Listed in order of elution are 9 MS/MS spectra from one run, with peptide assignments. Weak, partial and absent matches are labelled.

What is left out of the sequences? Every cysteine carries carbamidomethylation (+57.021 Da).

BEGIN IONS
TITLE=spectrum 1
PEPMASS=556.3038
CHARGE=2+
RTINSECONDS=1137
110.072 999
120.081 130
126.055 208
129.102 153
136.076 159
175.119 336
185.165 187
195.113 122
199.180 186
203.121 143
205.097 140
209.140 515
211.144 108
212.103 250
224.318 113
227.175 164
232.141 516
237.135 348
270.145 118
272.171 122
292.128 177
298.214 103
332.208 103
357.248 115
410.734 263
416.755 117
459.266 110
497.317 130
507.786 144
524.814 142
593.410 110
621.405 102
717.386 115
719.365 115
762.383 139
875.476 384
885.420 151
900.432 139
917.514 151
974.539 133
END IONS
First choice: HVIFNTPQR (likely)
Fragment ions:
ion	m/z
imm. H	110.072
imm. F	120.081
y1	175.119
a2	209.140
b2	237.135
b3-H2O	332.208
y6	762.383
y7	875.476
y8	974.539

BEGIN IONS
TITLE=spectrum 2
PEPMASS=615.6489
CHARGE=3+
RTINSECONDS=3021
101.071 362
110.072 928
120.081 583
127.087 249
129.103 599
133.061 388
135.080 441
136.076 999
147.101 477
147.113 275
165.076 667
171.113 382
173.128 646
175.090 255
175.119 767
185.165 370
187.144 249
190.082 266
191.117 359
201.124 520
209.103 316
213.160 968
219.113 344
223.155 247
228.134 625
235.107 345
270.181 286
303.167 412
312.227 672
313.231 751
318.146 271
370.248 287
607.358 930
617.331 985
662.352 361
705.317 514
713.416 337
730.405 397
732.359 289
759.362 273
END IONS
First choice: HAHTATNYNNLGVLYR selected as M+1 (toss-up)
Fragment ions:
ion	m/z
imm. H	110.072
imm. Y	136.076
y1	175.119
b2	209.103
int. LGV	270.181
y5	607.358

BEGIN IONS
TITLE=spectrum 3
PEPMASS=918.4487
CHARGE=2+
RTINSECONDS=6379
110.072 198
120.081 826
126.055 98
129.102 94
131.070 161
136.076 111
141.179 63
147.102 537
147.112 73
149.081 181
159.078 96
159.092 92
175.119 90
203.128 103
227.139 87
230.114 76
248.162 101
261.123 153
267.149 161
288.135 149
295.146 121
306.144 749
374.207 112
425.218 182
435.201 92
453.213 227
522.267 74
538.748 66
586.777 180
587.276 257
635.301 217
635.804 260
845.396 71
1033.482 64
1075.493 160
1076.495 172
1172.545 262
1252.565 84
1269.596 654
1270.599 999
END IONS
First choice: SAFFLPPPTEQNEETK selected as M+1 (near certain)
Modified residues: none
Matched intensity: 72%
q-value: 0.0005
Fragment ions:
ion	m/z
imm. F	120.081
y1-H2O	129.102
y1	147.112
b2	159.078
y2	248.162
int. FF-CO	267.149
b3-H2O	288.135
int. FF	295.146
b3	306.144
a4	425.218
b4-H2O	435.201
b4	453.213
y10++	586.777
y10++ iso1	587.276
y11++	635.301
y11++ iso1	635.804
y9	1075.493
y9 iso1	1076.495
y10	1172.545
y11-NH3	1252.565
y11	1269.596
y11 iso1	1270.599

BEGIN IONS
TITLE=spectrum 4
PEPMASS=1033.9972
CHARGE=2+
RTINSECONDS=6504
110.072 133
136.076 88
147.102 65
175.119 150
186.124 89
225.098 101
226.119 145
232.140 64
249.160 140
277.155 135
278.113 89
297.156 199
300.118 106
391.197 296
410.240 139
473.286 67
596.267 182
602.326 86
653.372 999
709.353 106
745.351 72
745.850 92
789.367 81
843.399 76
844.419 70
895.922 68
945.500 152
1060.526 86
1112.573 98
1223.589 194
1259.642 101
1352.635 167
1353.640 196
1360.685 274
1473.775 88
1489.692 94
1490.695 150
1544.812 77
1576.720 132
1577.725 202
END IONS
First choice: LYNVSHEYDTLEEQLGR selected as M+1 (near certain)
Modified residues: none
Matched intensity: 47%
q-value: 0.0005
Protein match: Dynein axonemal intermediate chain 4 (BOP5, Q5XPS1)
Fragment ions:
ion	m/z
imm. H	110.072
imm. Y	136.076
y1	175.119
y2	232.140
a2	249.160
b2	277.155
b3	391.197
y4	473.286
y5	602.326
y12++	745.351
y12++ iso1	745.850
b7	843.399
y8	945.500
y9	1060.526
y10	1223.589
y11	1352.635
y11 iso1	1353.640
y12	1489.692
y12 iso1	1490.695
y13	1576.720
y13 iso1	1577.725

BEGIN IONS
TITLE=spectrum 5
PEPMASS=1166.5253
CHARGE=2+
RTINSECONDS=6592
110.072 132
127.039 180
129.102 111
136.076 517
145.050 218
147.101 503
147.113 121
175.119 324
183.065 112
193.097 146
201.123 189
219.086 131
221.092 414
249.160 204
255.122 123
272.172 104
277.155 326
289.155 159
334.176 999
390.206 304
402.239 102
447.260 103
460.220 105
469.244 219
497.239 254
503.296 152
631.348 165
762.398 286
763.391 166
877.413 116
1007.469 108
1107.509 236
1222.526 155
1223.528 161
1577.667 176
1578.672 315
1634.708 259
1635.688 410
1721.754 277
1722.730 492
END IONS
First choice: GYIYLSGPEEDTEDMQLSQR selected as M+1 (near certain)
Modified residues: none
Matched intensity: 66%
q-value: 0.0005
Protein match: Uncharacterized protein (CHLRE_03g153700v5, A0A2K3DVV8)
Fragment ions:
ion	m/z
imm. Y	136.076
y1	175.119
a2	193.097
int. LS	201.123
b2	221.092
int. YI-CO	249.160
int. YI	277.155
b3	334.176
y3	390.206
int. MQLS	460.220
a4	469.244
b4	497.239
y4	503.296
y5	631.348
y6	762.398
y7	877.413
y9	1107.509
y10	1222.526
y10 iso1	1223.528
y13	1577.667
y13 iso1	1578.672
y14	1634.708
y15	1721.754

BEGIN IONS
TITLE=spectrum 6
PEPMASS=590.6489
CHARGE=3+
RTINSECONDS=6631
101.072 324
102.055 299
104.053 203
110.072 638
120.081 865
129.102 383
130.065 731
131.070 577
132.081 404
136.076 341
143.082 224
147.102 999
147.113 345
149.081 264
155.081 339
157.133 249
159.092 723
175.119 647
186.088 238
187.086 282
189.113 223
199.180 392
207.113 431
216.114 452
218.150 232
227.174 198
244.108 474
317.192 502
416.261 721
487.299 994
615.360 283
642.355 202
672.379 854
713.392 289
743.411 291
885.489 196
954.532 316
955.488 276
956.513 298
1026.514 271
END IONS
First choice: GWTALHFAAAAGQAVAAR selected as M+1 (near certain)
Modified residues: none
Matched intensity: 51%
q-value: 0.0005
Protein match: Uncharacterized protein (CHLRE_16g654800v5, A0A2K3CT47)
Fragment ions:
ion	m/z
imm. Q	101.072
imm. H	110.072
imm. F	120.081
int. AA	143.082
imm. W	159.092
y1	175.119
int. GQ	186.088
a2	216.114
b2	244.108
y3	317.192
y4	416.261
y5	487.299
y6	615.360
y7	672.379
y8	743.411
y10	885.489
b10	1026.514

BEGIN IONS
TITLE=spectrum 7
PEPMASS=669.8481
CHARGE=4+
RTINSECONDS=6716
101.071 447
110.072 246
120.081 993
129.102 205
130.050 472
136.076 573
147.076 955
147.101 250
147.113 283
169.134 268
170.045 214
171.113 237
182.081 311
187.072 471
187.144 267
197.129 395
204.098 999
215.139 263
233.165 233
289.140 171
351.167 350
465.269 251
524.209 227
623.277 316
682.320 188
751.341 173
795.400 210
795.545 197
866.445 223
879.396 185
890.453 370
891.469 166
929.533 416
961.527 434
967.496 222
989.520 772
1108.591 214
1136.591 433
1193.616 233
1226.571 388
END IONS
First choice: EGHEAVQQLELTASHTAWQLQAVK selected as M+2 (likely)
Fragment ions:
ion	m/z
imm. Q	101.071
imm. H	110.072
y1-H2O	129.102
y1	147.113
b2	187.072
b5	524.209
b6	623.277
b7	751.341
b8	879.396

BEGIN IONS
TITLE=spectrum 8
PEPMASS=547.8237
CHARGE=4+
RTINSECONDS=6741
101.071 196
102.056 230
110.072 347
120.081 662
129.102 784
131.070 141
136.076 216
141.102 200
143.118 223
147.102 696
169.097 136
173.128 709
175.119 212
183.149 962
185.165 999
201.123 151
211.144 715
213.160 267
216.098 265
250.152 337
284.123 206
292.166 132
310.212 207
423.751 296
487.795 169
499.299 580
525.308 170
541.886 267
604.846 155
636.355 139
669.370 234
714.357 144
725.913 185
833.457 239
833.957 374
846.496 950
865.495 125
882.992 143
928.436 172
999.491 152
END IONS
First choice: LVPLVSQIEAYKPLHPQVR selected as M+1 (near certain)
Modified residues: none
Matched intensity: 63%
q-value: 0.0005
Protein match: Cyclic nucleotide-binding domain-containing protein (CHLRE_02g093850v5, A0A2K3E1G8)
Fragment ions:
ion	m/z
imm. Q	101.071
imm. E	102.056
imm. H	110.072
imm. Y	136.076
y1	175.119
int. PL-CO	183.149
a2	185.165
int. PL	211.144
b2	213.160
int. SQ	216.098
y4++	250.152
int. YK	292.166
b3	310.212
y7++	423.751
y8++	487.795
y4	499.299
y10++	604.846
y5	636.355
y11++	669.370
y12++	725.913
y14++	833.457
y14++ iso1	833.957
y7	846.496
y15++	882.992

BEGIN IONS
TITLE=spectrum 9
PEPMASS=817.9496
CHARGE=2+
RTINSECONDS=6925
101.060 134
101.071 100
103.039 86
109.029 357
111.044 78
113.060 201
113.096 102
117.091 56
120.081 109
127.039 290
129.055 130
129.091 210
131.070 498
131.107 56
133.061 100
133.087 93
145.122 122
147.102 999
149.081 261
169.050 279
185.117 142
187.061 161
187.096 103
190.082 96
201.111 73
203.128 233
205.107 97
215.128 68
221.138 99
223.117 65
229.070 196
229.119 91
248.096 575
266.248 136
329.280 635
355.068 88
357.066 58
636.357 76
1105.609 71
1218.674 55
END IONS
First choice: EVISIHIGQAGIQVGN (likely)
Fragment ions:
ion	m/z
imm. Q	101.071
y1	133.061
y2	190.082
b2	229.119
b11	1105.609

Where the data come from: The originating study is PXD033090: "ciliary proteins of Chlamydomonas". The material is from Chlamydomonas reinhardtii. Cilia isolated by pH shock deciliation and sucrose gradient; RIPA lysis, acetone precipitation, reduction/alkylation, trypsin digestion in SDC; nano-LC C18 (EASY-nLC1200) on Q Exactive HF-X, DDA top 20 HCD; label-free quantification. Sample conditions: strain: 21gr (CC-1690, mt+); genotype: wild type; material: cilia. Peptides were generated by digestion with trypsin. These are HCD spectra.